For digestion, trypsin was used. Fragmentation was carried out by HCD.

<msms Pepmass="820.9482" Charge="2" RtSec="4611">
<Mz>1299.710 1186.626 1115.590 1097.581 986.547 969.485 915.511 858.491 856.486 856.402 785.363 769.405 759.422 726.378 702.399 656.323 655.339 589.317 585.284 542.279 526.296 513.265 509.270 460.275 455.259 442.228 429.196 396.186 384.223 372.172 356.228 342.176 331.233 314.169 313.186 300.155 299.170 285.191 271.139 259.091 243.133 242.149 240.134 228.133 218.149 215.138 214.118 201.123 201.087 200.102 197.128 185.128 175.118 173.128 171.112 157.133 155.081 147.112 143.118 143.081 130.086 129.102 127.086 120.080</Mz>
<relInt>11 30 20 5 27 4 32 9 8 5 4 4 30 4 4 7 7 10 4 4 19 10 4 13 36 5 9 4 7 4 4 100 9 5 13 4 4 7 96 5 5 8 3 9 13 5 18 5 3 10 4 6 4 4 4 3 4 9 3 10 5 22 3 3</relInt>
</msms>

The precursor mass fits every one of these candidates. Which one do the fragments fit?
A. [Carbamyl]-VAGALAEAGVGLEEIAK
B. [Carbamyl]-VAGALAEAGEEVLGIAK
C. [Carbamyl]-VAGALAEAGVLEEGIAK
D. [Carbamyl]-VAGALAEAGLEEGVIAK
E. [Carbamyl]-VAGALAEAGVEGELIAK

A, peptide [Carbamyl]-VAGALAEAGVGLEEIAK.

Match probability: 0.99
Annotation: 129.10: y1-H2O, 130.09: y1-NH3, 143.08: b1, 143.12: GL-CO internal, 147.11: y1, 157.13: AL-CO internal, 171.11: GL internal, 185.13: AL internal, 200.10: AGA internal, 201.09: AE internal, 201.12: y2-NH3, 214.12: b2, 215.14: LE-CO internal, 218.15: y2, 228.13: AGV internal, 242.15: GAL internal, 243.13: LE internal, 259.09: EE internal, 271.14: b3, 300.16: GLE internal, 313.19: AGAL internal, 314.17: LAE internal, 331.23: y3, 342.18: b4, 372.17: LEE internal, 429.20: GLEE internal, 455.26: b5, 460.28: y4, 526.30: b6, 589.32: y5, 655.34: b7, 702.40: y6, 726.38: b8, 759.42: y7, 858.49: y8, 915.51: y9, 986.55: y10, 1097.58: y11-H2O, 1115.59: y11, 1186.63: y12, 1299.71: y13